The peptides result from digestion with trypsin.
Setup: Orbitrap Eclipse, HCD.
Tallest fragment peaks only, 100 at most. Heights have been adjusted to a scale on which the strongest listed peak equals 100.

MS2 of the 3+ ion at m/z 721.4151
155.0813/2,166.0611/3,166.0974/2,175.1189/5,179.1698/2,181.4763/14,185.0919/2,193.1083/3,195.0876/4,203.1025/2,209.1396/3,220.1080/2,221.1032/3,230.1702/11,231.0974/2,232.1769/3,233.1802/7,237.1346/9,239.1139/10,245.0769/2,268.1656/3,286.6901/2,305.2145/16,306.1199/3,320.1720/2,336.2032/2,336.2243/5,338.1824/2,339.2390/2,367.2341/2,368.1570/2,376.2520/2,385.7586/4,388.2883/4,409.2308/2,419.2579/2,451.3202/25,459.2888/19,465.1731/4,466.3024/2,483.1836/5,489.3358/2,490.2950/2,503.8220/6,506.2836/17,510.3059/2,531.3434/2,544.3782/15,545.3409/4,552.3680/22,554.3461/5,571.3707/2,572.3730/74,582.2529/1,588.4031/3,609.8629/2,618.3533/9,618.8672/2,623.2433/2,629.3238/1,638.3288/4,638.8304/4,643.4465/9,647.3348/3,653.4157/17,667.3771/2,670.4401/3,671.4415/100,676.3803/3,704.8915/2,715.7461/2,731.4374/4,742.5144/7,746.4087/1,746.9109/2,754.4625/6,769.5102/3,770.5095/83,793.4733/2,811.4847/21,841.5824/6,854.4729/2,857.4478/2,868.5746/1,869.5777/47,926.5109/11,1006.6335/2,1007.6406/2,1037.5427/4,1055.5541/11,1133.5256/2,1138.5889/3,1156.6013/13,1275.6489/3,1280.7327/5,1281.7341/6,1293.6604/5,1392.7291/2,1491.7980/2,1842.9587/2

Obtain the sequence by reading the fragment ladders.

Precursor record: m/z 721.4151 | charge 3+ | neutral mass 2161.223 Da.

Reading from the C-terminal end, the y series starts at water plus a proton (19.018):
y1 451.3202: +432.3024 = K(+304.21)
y2 552.3680: +101.0478 = T
y3 653.4157: +101.0477 = T
y4 754.4625: +101.0468 = T
y5 811.4847: +57.0222 = G
y6 926.5109: +115.0262 = D
y7 1055.5541: +129.0432 = E
y8 1156.6013: +101.0472 = T
y9 1293.6604: +137.0591 = H
y10 1392.7291: +99.0687 = V
y11 1491.7980: +99.0689 = V
Delta mass, final y ion to intact peptide (MH+): 670.43 = residues not identified by this step

b ions, from the N-terminus, starting at a proton (1.007):
b2 459.2888: +458.2815 = a mass that would fit G + P, after taking off the terminal +304.21
b3 572.3730: +113.0842 = L/I
b4 671.4415: +99.0685 = V
b5 770.5095: +99.0680 = V
b6 869.5777: +99.0682 = V
b7 1006.6335: +137.0558 = H

Putting the steps together: {458.2815}LVVVHTEDGTTTK(tmtpro). This is not a full sequence. L is written for L/I.

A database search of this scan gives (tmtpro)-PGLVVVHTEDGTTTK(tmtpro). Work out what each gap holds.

(tmtpro)-PG weighs 458.281, for the gap of 458.2815.
Calculated mass 2161.224 Da; observed 2161.223 Da.

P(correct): 99%
Peak annotations: 185.0919 int TT-H2O, 203.1025 int TT, 209.1396 int VH-CO, 221.1032 int HT-H2O, 231.0974 int TE, 237.1346 int VH, 239.1139 int HT, 245.0769 int ED, 305.2145 cleaved tag, 320.1720 int VHT-H2O, 336.2032 int VVH, 338.1824 int VHT, 368.1570 int HTE, 451.3202 y1, 459.2888 b2, 483.1836 int HTED, 503.8220 b7^2, 544.3782 a3, 545.3409 b8-H2O^2, 552.3680 y2, 554.3461 b8^2, 572.3730 b3, 609.8629 b9-H2O^2, 618.8672 b9^2, 638.3288 y9-H2O^2, 638.8304 y9-H2O^2+i, 643.4465 a4, 647.3348 y9^2, 653.4157 y3, 667.3771 b10-H2O^2, 671.4415 b4, 676.3803 b10^2, 704.8915 b11^2, 715.7461 precursor-NH3^3, 742.5144 a5, 746.4087 y11^2, 746.9109 y11^2+i, 754.4625 y4, 770.5095 b5, 793.4733 y5-H2O, 811.4847 y5, 841.5824 a6, 869.5777 b6, 926.5109 y6, 1006.6335 b7, 1007.6406 b7+i, 1037.5427 y7-H2O, 1055.5541 y7, 1138.5889 y8-H2O, 1156.6013 y8, 1275.6489 y9-H2O, 1293.6604 y9, 1392.7291 y10, 1491.7980 y11